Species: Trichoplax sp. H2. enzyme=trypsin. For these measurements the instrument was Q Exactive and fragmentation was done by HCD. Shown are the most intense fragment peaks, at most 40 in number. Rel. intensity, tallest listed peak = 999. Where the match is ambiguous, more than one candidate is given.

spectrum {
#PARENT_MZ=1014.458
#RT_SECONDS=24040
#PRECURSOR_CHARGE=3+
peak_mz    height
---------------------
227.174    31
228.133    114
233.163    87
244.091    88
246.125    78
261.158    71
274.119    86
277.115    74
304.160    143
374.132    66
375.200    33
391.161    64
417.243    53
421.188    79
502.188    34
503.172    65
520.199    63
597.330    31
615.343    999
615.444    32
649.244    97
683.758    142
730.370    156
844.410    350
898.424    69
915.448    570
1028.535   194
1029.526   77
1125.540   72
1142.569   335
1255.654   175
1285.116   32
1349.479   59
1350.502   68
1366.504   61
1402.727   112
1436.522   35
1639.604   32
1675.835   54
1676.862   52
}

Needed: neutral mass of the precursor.
Applying (m/z − 1.00728) × 3 yields 3040.352 Da.

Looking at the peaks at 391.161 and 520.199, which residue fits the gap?
The spacing of 129.038 matches glutamate (E), whose residue mass is 129.043.

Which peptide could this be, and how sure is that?
QDFEENGSMDNVC[Carbamidomethyl]LFLNLANDPTIER
Estimated confidence: firm

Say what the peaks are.
304.160,y2 +ER
417.243,y3 +I
615.343,y5 +PT
730.370,y6 +D
844.410,y7 +N
915.448,y8 +A
1028.535,y9 +L
1142.569,y10 +N
1255.654,y11 +L
1402.727,y12 +F
1675.835,y14 +C[Carbamidomethyl]L
244.091,b2 +QD
391.161,b3 +F
520.199,b4 +E
649.244,b5 +E
1366.504,b12
597.330,y5-H2O
898.424,y8-NH3
1125.540,y10-NH3
374.132,b3-NH3
502.188,b4-H2O
503.172,b4-NH3
1349.479,b12-NH3
228.133,internal-LN
233.163,internal-LF-CO
246.125,internal-C[Carbamidomethyl]L-CO
261.158,internal-LF
274.119,internal-C[Carbamidomethyl]L
277.115,internal-FE
375.200,internal-FLN
421.188,internal-C[Carbamidomethyl]LF

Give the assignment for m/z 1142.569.
The peak at m/z 1142.569 is assigned to y10, which represents the last 10 residues (NLANDPTIER), charge 1+.

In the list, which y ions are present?
y2, y3, y5, y6, y7, y8, y9, y10, y11, y12 and y14.

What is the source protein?
Vacuolar proton pump subunit B (TRIADDRAFT_32492, B3SAY3, Trichoplax adhaerens), residues 225 to 250.

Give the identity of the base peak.
m/z 615.343 is identified as y5, representing the last 5 residues (PTIER), charge 1+.